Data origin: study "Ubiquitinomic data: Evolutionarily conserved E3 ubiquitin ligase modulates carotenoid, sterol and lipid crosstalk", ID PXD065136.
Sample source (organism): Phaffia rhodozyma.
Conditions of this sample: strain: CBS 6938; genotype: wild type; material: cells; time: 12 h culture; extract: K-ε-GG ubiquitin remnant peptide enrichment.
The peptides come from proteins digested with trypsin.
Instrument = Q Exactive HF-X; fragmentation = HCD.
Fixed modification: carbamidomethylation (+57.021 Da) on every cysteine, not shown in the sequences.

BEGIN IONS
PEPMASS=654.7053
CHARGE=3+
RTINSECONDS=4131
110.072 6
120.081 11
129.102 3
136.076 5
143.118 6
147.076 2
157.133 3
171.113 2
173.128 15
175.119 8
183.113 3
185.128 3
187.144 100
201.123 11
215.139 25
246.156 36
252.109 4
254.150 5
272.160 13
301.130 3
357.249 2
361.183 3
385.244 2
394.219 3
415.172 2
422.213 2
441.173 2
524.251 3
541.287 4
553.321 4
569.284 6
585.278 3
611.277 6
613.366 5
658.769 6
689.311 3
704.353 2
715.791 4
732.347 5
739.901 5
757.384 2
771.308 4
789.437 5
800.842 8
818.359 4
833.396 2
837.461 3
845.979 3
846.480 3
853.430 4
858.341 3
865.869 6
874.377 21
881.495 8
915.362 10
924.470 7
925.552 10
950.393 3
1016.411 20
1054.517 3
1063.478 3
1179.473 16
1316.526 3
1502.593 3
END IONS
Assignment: SLALVSSHEIPSKPELVR
Assignment confidence: 0.90
Molecular formula: C87H148N24O27 | Share of listed intensity explained: 24% | Bond coverage: 8 of 17 | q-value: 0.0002 | Protein's organism: Phaffia rhodozyma | Precursor neutral mass: 1961.094 Da | Residues the ladder does not order: S1-L2, S6-E9, P11-K13, P14-V17
Fragment assignments: 110.072 immonium H | 173.128 a2 | 175.119 y1 | 183.113 b2-H2O | 201.123 b2 | 254.150 b3-H2O | 272.160 b3 | 357.249 a4 | 385.244 b4 | 441.173 internal SSHE | 613.366 y5 | 739.901 y13^2+ | 789.437 y14^2+ | 837.461 y15-NH3^2+ | 845.979 y15^2+ | 846.480 y15^2+ M+1 | 881.495 y16^2+ | 924.470 b9 | 925.552 y8